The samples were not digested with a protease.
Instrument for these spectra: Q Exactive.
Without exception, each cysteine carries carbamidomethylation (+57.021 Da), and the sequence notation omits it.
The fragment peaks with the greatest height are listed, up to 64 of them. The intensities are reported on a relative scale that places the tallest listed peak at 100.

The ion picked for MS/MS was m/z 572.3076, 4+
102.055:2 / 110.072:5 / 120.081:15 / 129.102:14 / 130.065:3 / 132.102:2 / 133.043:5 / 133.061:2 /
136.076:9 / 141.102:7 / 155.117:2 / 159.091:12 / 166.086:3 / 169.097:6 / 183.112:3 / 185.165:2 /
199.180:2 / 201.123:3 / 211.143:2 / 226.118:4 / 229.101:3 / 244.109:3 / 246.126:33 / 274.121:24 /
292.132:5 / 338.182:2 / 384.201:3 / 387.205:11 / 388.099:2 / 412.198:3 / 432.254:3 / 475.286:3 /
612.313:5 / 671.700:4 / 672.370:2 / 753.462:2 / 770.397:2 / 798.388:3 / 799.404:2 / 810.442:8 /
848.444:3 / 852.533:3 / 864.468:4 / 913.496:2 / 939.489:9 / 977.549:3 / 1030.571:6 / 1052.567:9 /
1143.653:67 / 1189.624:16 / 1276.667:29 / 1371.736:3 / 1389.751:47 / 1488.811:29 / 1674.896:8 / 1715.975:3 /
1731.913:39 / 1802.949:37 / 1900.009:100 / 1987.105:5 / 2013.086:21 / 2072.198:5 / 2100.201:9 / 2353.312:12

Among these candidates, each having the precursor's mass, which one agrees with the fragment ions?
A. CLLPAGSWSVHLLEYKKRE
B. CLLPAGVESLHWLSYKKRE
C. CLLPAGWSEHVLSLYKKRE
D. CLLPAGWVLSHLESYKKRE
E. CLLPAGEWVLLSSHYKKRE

D, i.e. CLLPAGWVLSHLESYKKRE.

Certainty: very high, 99%
Marked peaks: 102.055 [immonium E], 110.072 [immonium H], 133.043 [a1], 136.076 [immonium Y], 141.102 [internal PA-CO], 159.091 [immonium W], 169.097 [internal PA], 183.112 [internal LS-H2O], 201.123 [internal LS], 211.143 [internal LP], 226.118 [internal PAG], 244.109 [internal GW], 246.126 [a2], 274.121 [b2], 338.182 [internal LSH], 387.205 [b3], 412.198 [internal PAGW], 432.254 [y3], 612.313 [b6], 671.700 [y17+++], 770.397 [a7], 798.388 [b7], 810.442 [y6], 939.489 [y7], 1052.567 [y8], 1189.624 [y9], 1276.667 [y10], 1371.736 [y11-H2O], 1389.751 [y11], 1488.811 [y12], 1674.896 [y13], 1731.913 [y14], 1802.949 [y15], 1900.009 [y16], 2013.086 [y17]